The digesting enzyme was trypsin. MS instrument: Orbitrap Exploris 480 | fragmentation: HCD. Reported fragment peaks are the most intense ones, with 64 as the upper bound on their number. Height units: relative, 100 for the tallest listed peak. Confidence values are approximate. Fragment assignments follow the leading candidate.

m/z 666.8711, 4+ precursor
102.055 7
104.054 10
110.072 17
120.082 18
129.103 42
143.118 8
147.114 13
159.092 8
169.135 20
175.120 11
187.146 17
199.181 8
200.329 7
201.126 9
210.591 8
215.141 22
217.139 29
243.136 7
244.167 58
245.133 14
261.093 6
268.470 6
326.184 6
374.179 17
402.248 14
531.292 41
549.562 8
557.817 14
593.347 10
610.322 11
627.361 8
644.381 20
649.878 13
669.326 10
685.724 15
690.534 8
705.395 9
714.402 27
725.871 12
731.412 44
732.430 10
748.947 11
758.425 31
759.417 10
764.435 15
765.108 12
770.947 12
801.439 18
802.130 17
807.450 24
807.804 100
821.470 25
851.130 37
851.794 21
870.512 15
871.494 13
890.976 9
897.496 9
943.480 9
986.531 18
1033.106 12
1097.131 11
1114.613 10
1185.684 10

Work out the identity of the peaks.
175.120 y1 +R; 402.248 y3 +IN; 531.292 y4 +E; 644.381 y5 +I; 758.425 y6 +N; 986.531 y8 +DL; 557.817 y9²⁺ +K; 649.878 y11²⁺ +IA; 714.402 y12²⁺ +E; 770.947 y13²⁺ +I; 821.470 y14²⁺ +T; 685.724 y18³⁺; 731.412 y19³⁺ +H; 764.435 y20³⁺ +V; 807.450 y21³⁺ +E; 851.130 y22³⁺ +M; 245.133 b2 +IM; 374.179 b3 +E; 705.395 y12-H2O²⁺; 217.139 a2; 187.146 int. IT-CO; 215.141 int. IT; 243.136 int. IE; 261.093 int. ME; 102.055 imm(E); 104.054 imm(M); 110.072 imm(H)

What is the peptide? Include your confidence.
IMEVHGDKITIEIAKDLNIEINR, secure, 99%

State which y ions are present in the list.
y1, y3, y4, y5, y6, y8, y9, y11, y12, y13, y14, y18, y19, y20, y21 and y22.

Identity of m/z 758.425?
The ion at m/z 758.425 is y6, corresponding to the last 6 residues (NIEINR), charge 1+.